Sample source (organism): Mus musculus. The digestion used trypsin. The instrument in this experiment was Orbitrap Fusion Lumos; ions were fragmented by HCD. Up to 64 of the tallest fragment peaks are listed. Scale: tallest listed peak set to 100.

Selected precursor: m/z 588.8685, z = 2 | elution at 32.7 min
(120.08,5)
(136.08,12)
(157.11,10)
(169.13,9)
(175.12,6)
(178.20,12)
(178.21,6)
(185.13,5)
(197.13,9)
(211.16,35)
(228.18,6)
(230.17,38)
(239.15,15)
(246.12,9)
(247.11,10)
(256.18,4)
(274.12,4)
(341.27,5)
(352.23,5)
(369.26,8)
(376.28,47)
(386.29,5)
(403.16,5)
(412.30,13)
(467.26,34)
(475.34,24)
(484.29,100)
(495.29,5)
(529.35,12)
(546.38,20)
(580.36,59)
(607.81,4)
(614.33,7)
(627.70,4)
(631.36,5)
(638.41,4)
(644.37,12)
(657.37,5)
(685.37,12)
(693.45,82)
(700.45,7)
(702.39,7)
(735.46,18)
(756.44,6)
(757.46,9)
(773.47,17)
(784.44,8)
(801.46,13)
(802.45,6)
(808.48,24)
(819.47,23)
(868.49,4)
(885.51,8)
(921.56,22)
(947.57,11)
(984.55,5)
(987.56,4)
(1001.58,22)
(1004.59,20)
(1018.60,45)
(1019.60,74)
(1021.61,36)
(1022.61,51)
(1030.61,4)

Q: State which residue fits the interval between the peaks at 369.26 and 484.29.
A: With a residue mass of 115.03, aspartate (D) matches the gap of 115.03.

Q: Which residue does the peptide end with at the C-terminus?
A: Residue: lysine (K).

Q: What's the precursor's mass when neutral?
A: With 1.00728 as the proton mass, (m/z − 1.00728) × 2 = 1175.722 Da.

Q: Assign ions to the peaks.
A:
mz,ion
376.28,y1 +K[TMT6plex]
475.34,y2 +V
546.38,y3 +A
693.45,y4 +F
808.48,y5 +D
921.56,y6 +I
256.18,b2 +RV
369.26,b3 +I
484.29,b4 +D
631.36,b5 +F
702.39,b6 +A
801.46,b7 +V
239.15,b2-NH3
352.23,b3-NH3
467.26,b4-NH3
614.33,b5-NH3
685.37,b6-NH3
784.44,b7-NH3
228.18,a2
341.27,a3
773.47,a7
580.36,precursor-NH3 2+
120.08,immonium F
230.17,cleaved tag

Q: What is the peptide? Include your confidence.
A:
#1 RVIDFAVK[TMT6plex] (prob. 0.99)

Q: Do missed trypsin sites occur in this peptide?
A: The missed-cleavage count is 1, with no cut after R1.